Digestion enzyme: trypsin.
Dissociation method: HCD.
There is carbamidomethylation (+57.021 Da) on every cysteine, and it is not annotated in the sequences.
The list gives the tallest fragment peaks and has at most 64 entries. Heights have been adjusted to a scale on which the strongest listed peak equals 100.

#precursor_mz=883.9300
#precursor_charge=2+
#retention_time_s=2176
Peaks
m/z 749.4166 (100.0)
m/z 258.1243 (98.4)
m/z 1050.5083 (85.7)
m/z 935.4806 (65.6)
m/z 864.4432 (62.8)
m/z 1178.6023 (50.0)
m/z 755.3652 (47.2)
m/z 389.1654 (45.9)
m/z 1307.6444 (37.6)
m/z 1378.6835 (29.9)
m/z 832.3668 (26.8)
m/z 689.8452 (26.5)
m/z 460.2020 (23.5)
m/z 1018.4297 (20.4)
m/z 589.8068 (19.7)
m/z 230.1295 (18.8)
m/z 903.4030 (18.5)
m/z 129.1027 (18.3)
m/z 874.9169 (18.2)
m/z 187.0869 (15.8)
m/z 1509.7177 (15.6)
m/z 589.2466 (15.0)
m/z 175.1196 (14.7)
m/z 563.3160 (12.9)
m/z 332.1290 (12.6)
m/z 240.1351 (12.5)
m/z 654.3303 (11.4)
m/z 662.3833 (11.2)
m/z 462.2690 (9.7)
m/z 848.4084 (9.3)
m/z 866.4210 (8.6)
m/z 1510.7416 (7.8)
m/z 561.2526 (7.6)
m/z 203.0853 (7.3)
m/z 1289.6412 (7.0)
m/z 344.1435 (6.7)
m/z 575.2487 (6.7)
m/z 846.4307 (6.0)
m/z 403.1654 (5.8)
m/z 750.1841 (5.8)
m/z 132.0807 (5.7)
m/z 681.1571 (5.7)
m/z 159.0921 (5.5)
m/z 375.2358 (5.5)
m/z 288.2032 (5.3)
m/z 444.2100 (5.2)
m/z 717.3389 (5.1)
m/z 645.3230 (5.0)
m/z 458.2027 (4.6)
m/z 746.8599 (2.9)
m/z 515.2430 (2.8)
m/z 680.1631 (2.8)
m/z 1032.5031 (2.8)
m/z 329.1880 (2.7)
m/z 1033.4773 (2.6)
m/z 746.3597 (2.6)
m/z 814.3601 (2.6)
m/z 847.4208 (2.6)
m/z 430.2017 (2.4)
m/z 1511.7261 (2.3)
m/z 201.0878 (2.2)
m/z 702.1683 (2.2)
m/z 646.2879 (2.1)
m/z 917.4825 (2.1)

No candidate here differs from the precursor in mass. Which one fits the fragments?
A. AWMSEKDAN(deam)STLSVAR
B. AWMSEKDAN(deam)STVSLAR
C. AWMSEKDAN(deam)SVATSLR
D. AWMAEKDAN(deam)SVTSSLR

The answer is AWMAEKDAN(deam)SVTSSLR, option D.

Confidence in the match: 99%
Peaks accounted for: immonium W (159.09) | y1 (175.12) | internal-AE (201.09) | internal-MA (203.09) | a2 (230.13) | b2 (258.12) | y2 (288.20) | internal-MAE (332.13) | y3 (375.24) | b3 (389.17) | internal-AEKD (444.21) | b4 (460.20) | y4 (462.27) | a5 (561.25) | y5 (563.32) | b5 (589.25) | y11(2+) (589.81) | y12-18(2+) (645.32) | y12(2+) (654.33) | y6 (662.38) | y13(2+) (689.85) | b6 (717.34) | y14-18(2+) (746.36) | y14-18(2+) M+1 (746.86) | y7 (749.42) | y14(2+) (755.37) | b7-18 (814.36) | b7 (832.37) | y8-18 (846.43) | y8-17 (847.42) | y15(2+) (848.41) | y8 (864.44) | precursor-18(2+) (874.92) | b8 (903.40) | y9 (935.48) | b9 (1018.43) | y10-18 (1032.50) | y10-17 (1033.48) | y10 (1050.51) | y11 (1178.60) | y12-18 (1289.64) | y12 (1307.64) | y13 (1378.68) | y14 (1509.72)